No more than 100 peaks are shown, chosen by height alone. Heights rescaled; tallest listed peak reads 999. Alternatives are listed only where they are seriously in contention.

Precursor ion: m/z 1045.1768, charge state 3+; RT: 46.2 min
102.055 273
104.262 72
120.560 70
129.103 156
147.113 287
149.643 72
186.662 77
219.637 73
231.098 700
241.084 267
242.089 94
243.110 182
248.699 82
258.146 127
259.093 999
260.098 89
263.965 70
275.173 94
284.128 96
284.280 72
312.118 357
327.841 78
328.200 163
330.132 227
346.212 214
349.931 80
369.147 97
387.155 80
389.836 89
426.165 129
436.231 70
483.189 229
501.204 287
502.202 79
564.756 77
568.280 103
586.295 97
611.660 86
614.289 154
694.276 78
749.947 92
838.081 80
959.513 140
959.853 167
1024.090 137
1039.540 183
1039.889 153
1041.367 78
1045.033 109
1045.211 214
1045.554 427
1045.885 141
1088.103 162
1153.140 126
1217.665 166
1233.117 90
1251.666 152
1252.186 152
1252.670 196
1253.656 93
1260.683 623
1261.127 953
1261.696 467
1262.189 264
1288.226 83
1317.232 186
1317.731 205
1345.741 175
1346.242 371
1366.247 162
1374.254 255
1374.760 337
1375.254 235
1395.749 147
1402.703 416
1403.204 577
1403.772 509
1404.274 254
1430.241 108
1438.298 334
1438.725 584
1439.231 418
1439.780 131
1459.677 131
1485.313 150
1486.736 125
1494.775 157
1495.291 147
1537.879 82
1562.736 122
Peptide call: EEAGGGISEEEAAQYDRQIRLWGLEAQK (strong, 90%)
PTMs: none
Chemical formula: C134H209N39O48
Precursor error: -0.8 ppm
Cleavages seen: 8 of 27
From protein: SUMO-activating enzyme subunit 1 (SAE1, Q9UBE0)
Interpreted peaks: 102.06 a1 | 129.10 y1-H2O | 147.11 y1 | 231.10 a2 | 241.08 b2-H2O | 242.09 b2-H2O isotope | 243.11 int. AGGG | 258.15 y2-NH3 | 259.09 b2 | 260.10 b2 isotope | 275.17 y2 | 312.12 b3-H2O | 328.20 y3-H2O | 330.13 b3 | 346.21 y3 | 369.15 b4-H2O | 387.16 b4 | 426.17 b5-H2O | 483.19 b6-H2O | 501.20 b6 | 614.29 b7 | 1402.70 y25++ | 1403.20 y25++ isotope

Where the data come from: Origin (species): Homo sapiens. The proteins had been digested by trypsin. The technique used to fragment the peptides was HCD.